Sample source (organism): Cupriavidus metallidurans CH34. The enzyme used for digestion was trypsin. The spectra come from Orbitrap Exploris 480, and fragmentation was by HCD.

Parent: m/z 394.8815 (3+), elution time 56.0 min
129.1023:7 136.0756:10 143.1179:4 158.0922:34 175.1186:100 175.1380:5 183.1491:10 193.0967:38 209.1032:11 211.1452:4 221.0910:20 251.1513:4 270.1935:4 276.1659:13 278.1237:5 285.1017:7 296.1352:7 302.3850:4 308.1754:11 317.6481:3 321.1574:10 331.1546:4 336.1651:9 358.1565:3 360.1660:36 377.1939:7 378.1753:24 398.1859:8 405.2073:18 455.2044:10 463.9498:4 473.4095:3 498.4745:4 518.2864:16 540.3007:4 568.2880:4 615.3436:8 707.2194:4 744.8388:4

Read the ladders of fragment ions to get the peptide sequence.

Neutral mass 1181.623 Da (precursor m/z 394.8815, 3+).

The y series is read from the C-terminus and starts from water plus a proton (19.018):
y1 175.1186: +156.1008 = R
y2 276.1659: +101.0473 = T
y3 405.2073: +129.0414 = E
y4 518.2864: +113.0791 = L/I
y5 615.3436: +97.0572 = P
Last y ion to MH+: 567.29 = unidentified residues

For the b series, read from the N-terminus and start from a proton (1.007):
b2 285.1017: +284.0944 = a gap that may be H + M(+15.99) (this step gives no order)
b3 398.1859: +113.0842 = L/I
b4 455.2044: +57.0185 = G
b5 568.2880: +113.0836 = L/I

From these steps alone: [284.0944 Da]LGLPLETR. Mass does not tell L from I, so L stands for either.

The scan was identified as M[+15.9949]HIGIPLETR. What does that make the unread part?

M[+15.9949]H weighs 284.094, for the gap of 284.0944.
Peptide mass: 1181.623 Da (calculated).

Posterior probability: 95%
Fragment ions:
158.0922: y1-NH3
175.1186: y1
183.1491: int IP-CO
211.1452: int IP
251.1513: int HI
276.1659: y2
285.1017: b2
308.1754: y5++
398.1859: b3
405.2073: y3
455.2044: b4
518.2864: y4
568.2880: b5
615.3436: y5